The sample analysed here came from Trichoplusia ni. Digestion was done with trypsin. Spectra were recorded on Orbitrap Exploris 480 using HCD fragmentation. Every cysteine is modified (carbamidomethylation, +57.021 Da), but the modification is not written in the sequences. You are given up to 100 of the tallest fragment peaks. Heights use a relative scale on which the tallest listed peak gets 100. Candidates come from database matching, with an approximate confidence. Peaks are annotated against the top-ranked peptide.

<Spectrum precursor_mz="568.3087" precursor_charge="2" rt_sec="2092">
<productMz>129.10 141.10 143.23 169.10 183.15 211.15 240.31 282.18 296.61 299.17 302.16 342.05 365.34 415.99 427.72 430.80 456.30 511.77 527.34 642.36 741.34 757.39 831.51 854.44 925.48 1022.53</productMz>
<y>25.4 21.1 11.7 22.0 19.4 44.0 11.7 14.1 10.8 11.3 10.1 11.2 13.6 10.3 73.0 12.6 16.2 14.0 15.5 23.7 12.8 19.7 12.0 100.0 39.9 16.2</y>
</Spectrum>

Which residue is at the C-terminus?
Arginine, R.

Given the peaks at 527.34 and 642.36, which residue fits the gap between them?
The gap equals 115.02 and corresponds to aspartate (D), which has a residue mass of 115.03.

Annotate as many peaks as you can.
456.30 is y4, 527.34 is y5, 642.36 is y6, 757.39 is y7, 854.44 is y8, 427.72 is y8(2+), 925.48 is y9, 1022.53 is y10, 511.77 is y10(2+), 211.15 is b2, 282.18 is b3, 183.15 is a2, 141.10 is internal PA-28, 169.10 is internal PA

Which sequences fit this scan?
LPAPDDAPALR - confident

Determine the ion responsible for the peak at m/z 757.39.
The peak at m/z 757.39 is the ion y7, which here means the last 7 residues (DDAPALR), charge 1+.

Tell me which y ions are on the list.
y4, y5, y6, y7, y8, y9 and y10.